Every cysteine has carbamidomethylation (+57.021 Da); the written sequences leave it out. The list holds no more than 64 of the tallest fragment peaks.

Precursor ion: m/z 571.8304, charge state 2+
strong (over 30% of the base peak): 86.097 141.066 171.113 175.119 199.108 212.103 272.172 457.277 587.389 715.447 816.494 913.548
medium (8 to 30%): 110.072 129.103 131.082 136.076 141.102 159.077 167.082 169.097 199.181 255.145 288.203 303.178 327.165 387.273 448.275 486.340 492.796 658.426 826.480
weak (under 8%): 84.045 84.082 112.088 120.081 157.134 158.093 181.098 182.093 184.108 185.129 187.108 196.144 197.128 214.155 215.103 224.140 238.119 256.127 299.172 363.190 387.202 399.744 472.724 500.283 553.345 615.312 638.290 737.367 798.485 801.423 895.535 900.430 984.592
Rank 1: GTAPTGATVVLR
How sure: almost certain
PTMs: none; Formula: C49H87N15O16; Calculated mass: 1141.6455 Da; Error: +0.6 ppm; Intensity explained: 75%; Protein: Uncharacterized protein (FRAAL2500, Q0RMU9); Stretches of unproven order: G1-T2
Peak annotations: 86.10 is L/I immonium; 112.09 is R-NH3 immonium; 131.08 is a2; 141.07 is b2-H2O; 141.10 is int(AP-CO); 158.09 is y1-NH3; 159.08 is b2; 169.10 is int(AP); 171.11 is int(PT-CO); 175.12 is y1; 181.10 is int(PT-H2O); 199.11 is int(PT); 212.10 is b3-H2O; 238.12 is int(PTG-H2O); 256.13 is int(PTG); 288.20 is y2; 299.17 is a4; 327.17 is b4; 387.27 is y3; 399.74 is y8-H2O++; 448.28 is y9-H2O++; 457.28 is y9++; 486.34 is y4; 492.80 is y10++; 587.39 is y5; 658.43 is y6; 715.45 is y7; 798.49 is y8-H2O; 816.49 is y8; 895.54 is y9-H2O; 913.55 is y9; 984.59 is y10

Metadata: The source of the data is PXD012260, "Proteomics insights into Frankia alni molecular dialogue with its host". The biological material was derived from Frankia alni ACN14a. Sample conditions: strain: ACN14a. enzyme=trypsin. The experiment used Q Exactive as its mass spectrometer.